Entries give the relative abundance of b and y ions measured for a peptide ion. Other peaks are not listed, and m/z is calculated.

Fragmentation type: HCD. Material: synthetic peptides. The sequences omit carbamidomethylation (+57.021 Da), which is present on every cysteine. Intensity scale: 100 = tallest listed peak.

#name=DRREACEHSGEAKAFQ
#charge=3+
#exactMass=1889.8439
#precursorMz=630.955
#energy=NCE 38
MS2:
147.076 100 y1
272.135 2 b2
279.143 4 b4++
294.145 40 y2
394.677 3 b6++
428.236 4 b3
459.198 12 b7++
493.277 2 y4
527.728 11 b8++
571.244 5 b9++
599.755 11 b10++
664.276 73 b11++
699.794 42 b12++
763.842 58 b13++
799.360 11 b14++
917.389 4 b7

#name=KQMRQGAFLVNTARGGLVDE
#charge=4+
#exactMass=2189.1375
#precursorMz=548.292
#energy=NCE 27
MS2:
148.060 88 y1
263.087 100 y2
362.156 4 y3
400.713 3 b7++
474.248 20 b8++
530.790 55 b9++
534.628 3 b14+++
572.642 27 b16+++
580.324 39 b10++
610.337 85 b17+++
637.345 18 b11++
643.360 30 b18+++
672.361 1 b5
681.702 57 b19+++
687.869 4 b12++
745.384 2 y7
800.420 3 b7
801.438 2 b14++
816.421 1 y8
858.460 17 b16++
915.002 62 b17++
917.469 2 y9
947.488 5 b8
1031.529 1 y19++
1060.572 3 b9

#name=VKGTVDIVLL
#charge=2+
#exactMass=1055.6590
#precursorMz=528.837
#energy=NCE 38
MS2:
132.102 49 y1
228.171 10 b2
245.186 65 y2
285.192 3 b3
300.671 4 b6++
357.213 4 b7++
386.240 11 b4
485.308 15 b5
600.335 62 b6
713.419 100 b7
812.488 39 b8
925.572 3 b9

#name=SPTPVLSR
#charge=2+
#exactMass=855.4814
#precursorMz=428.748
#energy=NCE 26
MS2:
175.119 2 y1
185.092 18 b2
237.655 1 y4++
262.151 4 y2
286.140 10 b3
286.182 27 y5++
336.706 8 y6++
375.235 12 y3
385.232 7 y7++
474.303 11 y4
571.356 100 y5
595.345 1 b6
672.404 25 y6
682.377 1 b7
769.457 1 y7

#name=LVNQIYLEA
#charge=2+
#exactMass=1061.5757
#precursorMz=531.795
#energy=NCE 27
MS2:
213.160 17 b2
219.098 39 y2
327.203 7 b3
332.182 19 y3
455.261 39 b4
495.245 18 y4
568.345 74 b5
731.409 100 b6
844.493 40 b7